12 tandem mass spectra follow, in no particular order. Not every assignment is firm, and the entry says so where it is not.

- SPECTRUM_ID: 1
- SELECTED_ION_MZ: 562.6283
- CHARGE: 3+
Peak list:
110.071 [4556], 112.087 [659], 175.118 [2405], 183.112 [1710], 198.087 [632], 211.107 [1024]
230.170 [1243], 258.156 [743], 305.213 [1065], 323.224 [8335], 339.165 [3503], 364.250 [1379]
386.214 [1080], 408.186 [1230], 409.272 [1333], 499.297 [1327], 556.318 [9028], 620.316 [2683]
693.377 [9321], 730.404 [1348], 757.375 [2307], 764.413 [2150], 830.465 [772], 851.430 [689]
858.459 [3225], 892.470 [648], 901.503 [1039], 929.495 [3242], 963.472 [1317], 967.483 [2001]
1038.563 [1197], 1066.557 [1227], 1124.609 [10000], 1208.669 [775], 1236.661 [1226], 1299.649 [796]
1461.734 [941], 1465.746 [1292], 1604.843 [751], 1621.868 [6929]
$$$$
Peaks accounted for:
y6-CH4SO: 693.38
y5-CH4SO: 556.32
imm H: 110.07
b6: 929.50
b5: 858.46
y5: 620.32
y1: 175.12
y6: 757.38
y7-CH4SO: 764.41
b4: 730.40
y4-CH4SO: 499.30
b7: 1066.56
b9: 1236.66
a7: 1038.56
y3-CH4SO: 386.21
intact tag: 305.21
a6: 901.50
a9: 1208.67
a5: 830.47
y2-CH4SO: 258.16
imm R-NH3: 112.09
y8-CH4SO: 892.47
Top candidate: [+304.2071]-Q[-17.0265]VQSQAHGLQM[+15.9949]R (0.20); alternatively [+304.2071]-QVQ[-17.0265]SQAHGLQM[+15.9949]R (0.15)

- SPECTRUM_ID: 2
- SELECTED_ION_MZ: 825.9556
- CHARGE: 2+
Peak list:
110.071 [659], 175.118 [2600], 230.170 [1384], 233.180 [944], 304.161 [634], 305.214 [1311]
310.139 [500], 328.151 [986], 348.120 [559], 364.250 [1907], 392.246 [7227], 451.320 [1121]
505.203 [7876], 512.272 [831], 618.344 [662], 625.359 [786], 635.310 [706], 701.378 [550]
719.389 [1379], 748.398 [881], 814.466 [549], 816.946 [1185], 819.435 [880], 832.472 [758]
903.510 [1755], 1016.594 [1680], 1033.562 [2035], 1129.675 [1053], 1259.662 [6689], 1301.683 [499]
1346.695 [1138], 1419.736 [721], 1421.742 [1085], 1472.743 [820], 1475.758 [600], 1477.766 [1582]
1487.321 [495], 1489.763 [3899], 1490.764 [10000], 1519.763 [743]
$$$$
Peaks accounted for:
y3-NH3: 505.20
b1: 392.25
y10: 1259.66
y1: 175.12
y8: 1033.56
a1: 364.25
b6: 903.51
b7: 1016.59
b4: 719.39
intact tag: 305.21
precursor-H2O++: 816.95
b8: 1129.68
PET internal: 328.15
y5: 748.40
y6: 819.44
PETIA internal: 512.27
PETIAL internal: 625.36
b5: 832.47
y4: 635.31
b3: 618.34
y2: 304.16
W[+31.9898]E internal: 348.12
b4-H2O: 701.38
b5-H2O: 814.47
PET-H2O internal: 310.14
Top candidate: [+304.2071]-SPETIALIW[+31.9898]ER (0.90)

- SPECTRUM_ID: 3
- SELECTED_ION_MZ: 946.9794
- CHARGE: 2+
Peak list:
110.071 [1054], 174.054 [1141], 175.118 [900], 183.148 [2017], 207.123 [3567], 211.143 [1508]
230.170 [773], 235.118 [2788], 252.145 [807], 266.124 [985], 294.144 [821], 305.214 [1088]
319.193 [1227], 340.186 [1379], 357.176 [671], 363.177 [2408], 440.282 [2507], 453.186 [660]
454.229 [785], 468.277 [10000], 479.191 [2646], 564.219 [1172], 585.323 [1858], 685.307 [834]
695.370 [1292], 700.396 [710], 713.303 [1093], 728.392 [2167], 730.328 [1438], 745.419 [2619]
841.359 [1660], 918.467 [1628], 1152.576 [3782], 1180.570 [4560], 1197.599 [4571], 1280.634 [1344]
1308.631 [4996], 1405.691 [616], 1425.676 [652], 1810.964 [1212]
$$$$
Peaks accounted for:
b1: 468.28
b7: 1308.63
b6: 1180.57
a6: 1152.58
PYW[+31.9898] internal: 479.19
a1: 440.28
PHQ internal: 363.18
b3: 728.39
y5: 585.32
PYW[+31.9898]PHQ internal: 841.36
PIE internal: 340.19
a7: 1280.63
y6-H2O: 695.37
PYW[+31.9898]PH internal: 713.30
intact tag: 305.21
imm H: 110.07
PIEN internal: 454.23
a3: 700.40
y3-H2O: 357.18
W[+31.9898]PH internal: 453.19
y11: 1425.68
b8: 1405.69
Top candidate: [+304.2071]-YPYW[+31.9898]PHQPIENL (0.40)

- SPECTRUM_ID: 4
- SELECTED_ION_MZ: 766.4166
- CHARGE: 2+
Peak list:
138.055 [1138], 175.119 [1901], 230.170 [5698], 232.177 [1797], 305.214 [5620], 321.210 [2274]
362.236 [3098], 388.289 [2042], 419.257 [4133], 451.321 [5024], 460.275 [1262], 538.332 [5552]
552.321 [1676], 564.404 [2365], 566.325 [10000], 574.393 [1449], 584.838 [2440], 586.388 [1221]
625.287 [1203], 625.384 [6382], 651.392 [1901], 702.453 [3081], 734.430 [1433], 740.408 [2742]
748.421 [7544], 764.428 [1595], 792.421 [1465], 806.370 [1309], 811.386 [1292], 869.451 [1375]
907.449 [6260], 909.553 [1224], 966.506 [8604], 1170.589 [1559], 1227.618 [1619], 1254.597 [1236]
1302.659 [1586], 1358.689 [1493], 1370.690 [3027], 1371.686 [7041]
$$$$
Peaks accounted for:
b3: 566.33
y6: 966.51
y3: 625.38
b6: 907.45
intact tag: 305.21
a3: 538.33
y1: 451.32
b2: 419.26
b1: 362.24
y4: 740.41
a5: 764.43
y8: 1170.59
b5: 792.42
y5: 869.45
Top candidate: [+304.2071]-GGFPEDSSK[+304.2071] (0.99)

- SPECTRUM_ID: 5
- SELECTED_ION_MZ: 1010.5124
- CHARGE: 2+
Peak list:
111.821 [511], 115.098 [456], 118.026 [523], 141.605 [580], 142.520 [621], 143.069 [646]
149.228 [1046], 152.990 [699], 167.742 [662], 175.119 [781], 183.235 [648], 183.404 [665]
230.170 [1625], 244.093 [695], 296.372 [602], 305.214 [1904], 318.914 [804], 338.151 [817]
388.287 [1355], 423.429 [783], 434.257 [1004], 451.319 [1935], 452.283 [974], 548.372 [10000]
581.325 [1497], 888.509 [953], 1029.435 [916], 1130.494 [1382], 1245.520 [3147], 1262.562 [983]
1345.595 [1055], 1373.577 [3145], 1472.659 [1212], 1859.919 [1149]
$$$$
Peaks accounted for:
y2: 548.37
b7: 1245.52
b8: 1373.58
y1: 451.32
intact tag: 305.21
b2: 581.33
b6: 1130.49
b9: 1472.66
b1: 452.28
DQ internal: 244.09
Top candidate: [+304.2071]-FESW[+31.9898]EDDQVPK[+304.2071] (0.85)

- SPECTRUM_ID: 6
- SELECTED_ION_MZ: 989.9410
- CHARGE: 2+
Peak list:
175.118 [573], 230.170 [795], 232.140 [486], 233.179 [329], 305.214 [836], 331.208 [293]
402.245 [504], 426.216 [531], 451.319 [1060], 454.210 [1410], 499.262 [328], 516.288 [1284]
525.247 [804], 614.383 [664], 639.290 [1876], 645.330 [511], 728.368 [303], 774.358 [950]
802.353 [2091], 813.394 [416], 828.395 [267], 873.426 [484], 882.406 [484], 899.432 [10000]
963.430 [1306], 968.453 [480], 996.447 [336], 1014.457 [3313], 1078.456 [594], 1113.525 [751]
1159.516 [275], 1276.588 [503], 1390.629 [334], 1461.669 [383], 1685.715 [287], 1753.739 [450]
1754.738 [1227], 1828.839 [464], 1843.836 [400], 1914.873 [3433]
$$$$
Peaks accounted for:
y9-CH4SO: 899.43
y10-CH4SO: 1014.46
b4: 802.35
b3: 639.29
b1: 454.21
y9: 963.43
y5: 516.29
y7-H2O: 774.36
intact tag: 305.21
b2: 525.25
y11-CH4SO: 1113.53
y10: 1078.46
y1: 175.12
a1: 426.22
y6: 645.33
y4: 402.25
y12-CH4SO: 1276.59
y2: 232.14
y14-CH4SO: 1461.67
y13-CH4SO: 1390.63
y5-NH3: 499.26
y7-CH4SO: 728.37
y3: 331.21
y11-H2O: 1159.52
Top candidate: [+304.2071]-C[+45.9877]ANYVN[+0.9840]GNM[+15.9949]ENAVGR (0.90)

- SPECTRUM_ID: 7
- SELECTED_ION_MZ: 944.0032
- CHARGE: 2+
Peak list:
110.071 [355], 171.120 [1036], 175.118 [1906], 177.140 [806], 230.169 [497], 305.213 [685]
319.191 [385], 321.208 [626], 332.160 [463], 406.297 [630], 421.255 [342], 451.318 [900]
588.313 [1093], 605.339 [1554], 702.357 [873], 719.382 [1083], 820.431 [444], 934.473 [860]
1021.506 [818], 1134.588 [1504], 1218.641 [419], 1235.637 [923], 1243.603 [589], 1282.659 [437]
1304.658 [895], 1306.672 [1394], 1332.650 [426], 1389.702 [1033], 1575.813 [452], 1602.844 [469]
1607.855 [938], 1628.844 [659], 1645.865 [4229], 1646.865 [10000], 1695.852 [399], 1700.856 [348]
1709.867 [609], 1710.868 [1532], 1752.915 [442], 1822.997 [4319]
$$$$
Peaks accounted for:
y1: 175.12
y5: 605.34
y10: 1134.59
y12: 1306.67
y5-NH3: 588.31
y6: 719.38
y11: 1235.64
y6-NH3: 702.36
y8: 934.47
y9: 1021.51
intact tag: 305.21
PSF internal: 332.16
y7: 820.43
b9: 1282.66
b13-NH3: 1695.85
y3: 421.26
Top candidate: [+304.2071]-LM[+31.9898]ATLSNTNPSFVR (0.90)

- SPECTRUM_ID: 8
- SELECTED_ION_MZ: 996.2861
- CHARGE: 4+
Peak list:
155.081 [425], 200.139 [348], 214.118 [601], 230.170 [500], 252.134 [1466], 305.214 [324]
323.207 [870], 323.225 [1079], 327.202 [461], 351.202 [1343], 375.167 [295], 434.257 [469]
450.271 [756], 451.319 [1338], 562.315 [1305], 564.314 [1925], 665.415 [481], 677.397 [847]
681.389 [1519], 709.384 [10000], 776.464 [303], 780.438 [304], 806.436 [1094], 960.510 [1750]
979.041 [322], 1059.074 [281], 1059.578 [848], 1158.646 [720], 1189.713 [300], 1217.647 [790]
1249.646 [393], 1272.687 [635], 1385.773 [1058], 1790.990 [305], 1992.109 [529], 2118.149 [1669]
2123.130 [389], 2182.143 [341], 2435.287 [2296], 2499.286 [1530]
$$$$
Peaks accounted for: no ion series assigned
Top candidate: unassigned

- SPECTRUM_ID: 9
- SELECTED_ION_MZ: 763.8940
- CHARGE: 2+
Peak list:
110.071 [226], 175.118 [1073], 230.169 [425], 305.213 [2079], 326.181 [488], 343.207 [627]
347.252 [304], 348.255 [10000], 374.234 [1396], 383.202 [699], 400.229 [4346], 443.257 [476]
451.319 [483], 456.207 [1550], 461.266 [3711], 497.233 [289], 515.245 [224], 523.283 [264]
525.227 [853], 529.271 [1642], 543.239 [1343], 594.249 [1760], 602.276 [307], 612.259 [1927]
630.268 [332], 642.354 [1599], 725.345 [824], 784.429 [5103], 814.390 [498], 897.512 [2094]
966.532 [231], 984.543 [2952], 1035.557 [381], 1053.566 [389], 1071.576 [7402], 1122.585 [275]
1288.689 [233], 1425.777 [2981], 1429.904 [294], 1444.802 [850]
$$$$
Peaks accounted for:
y11: 1071.58
y8: 784.43
y4: 400.23
y10: 984.54
y9: 897.51
intact tag: 305.21
b3-H2O: 612.26
y5: 529.27
y6: 642.35
b1: 456.21
b2: 543.24
y1: 175.12
b2-H2O: 525.23
b4-H2O: 725.35
y4-NH3: 383.20
y3: 343.21
b5: 814.39
y3-NH3: 326.18
y11-H2O: 1053.57
b3: 630.27
a3: 602.28
y10-H2O: 966.53
a2: 515.25
Top candidate: [+304.2071]-C[+47.9847]SSLAALEGPAR (0.40)

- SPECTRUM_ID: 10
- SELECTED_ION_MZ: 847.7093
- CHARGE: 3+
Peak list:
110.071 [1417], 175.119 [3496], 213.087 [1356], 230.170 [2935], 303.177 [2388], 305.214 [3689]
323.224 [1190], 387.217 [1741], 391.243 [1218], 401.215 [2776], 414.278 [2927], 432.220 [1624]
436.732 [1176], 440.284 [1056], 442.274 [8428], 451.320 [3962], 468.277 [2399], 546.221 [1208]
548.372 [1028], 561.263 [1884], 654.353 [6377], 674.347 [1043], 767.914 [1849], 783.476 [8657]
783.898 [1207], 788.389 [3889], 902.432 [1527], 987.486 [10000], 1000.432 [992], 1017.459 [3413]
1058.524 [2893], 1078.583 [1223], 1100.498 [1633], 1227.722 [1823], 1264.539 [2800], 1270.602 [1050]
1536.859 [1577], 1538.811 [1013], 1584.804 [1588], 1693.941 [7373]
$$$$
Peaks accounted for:
b6: 987.49
b1: 442.27
b3: 654.35
y6: 788.39
intact tag: 305.21
y1: 175.12
y8: 1017.46
a1: 414.28
b7: 1058.52
b9: 1264.54
b4++: 401.22
y2: 303.18
y4: 561.26
y9-CH4SO: 1100.50
y3: 432.22
y7: 902.43
imm H: 110.07
PD internal: 213.09
PDFAD internal: 546.22
b5++: 436.73
y11-CH4SO: 1270.60
y5: 674.35
y8-NH3: 1000.43
Top candidate: [+304.2071]-HPDFADAC[+45.9877]GLM[+15.9949]N[+0.9840]NNIEEQR (0.65); alternatively [+304.2071]-HPDFADAC[+45.9877]GLM[+15.9949]NN[+0.9840]NIEEQR (0.25)

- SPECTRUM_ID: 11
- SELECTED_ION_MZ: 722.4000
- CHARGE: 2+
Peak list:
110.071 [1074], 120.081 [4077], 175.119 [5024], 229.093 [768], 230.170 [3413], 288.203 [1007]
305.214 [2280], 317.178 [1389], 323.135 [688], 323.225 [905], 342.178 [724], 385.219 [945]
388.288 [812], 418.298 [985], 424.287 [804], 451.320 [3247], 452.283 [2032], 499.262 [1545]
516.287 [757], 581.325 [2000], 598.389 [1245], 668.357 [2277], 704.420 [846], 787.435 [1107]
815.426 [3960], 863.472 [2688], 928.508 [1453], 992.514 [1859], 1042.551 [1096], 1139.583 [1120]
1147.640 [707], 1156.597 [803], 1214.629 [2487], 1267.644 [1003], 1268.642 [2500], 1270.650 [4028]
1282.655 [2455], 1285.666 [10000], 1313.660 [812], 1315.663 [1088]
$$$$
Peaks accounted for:
y1: 175.12
imm F: 120.08
b4: 815.43
y7: 863.47
intact tag: 305.21
b3: 668.36
b1: 452.28
b2: 581.33
y8: 992.51
y4-NH3: 499.26
b5: 928.51
a4: 787.44
b6: 1042.55
y2: 288.20
y3-NH3: 385.22
a1: 424.29
b7: 1156.60
NN internal: 229.09
y4: 516.29
INN internal: 342.18
Top candidate: [+304.2071]-FESFINNLR (0.99)

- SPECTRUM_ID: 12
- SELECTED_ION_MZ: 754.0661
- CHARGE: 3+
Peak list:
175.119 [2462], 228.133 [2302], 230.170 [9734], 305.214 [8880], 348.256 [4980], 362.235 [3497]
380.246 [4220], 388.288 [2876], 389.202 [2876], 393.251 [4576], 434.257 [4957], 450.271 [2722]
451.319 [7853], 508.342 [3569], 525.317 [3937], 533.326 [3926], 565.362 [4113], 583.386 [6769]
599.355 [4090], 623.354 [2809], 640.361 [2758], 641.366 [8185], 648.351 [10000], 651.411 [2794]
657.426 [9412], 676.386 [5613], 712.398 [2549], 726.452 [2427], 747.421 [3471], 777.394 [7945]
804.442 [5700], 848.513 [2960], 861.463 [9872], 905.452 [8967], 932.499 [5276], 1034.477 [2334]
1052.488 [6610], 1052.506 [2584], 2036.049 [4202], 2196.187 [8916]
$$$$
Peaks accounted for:
b6: 861.46
intact tag: 305.21
y1: 451.32
b5: 804.44
b3: 676.39
b7: 932.50
y2: 565.36
b4: 747.42
y3: 712.40
Top candidate: [+304.2071]-LEEAGGATSAQVEM[+15.9949]NK[+304.2071] via the M+1 peak (0.98)

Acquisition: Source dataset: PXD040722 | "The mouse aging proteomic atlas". Sample: Mus musculus. Peptides were produced with trypsin as the protease. Mass spectrometer used: Orbitrap Fusion Lumos.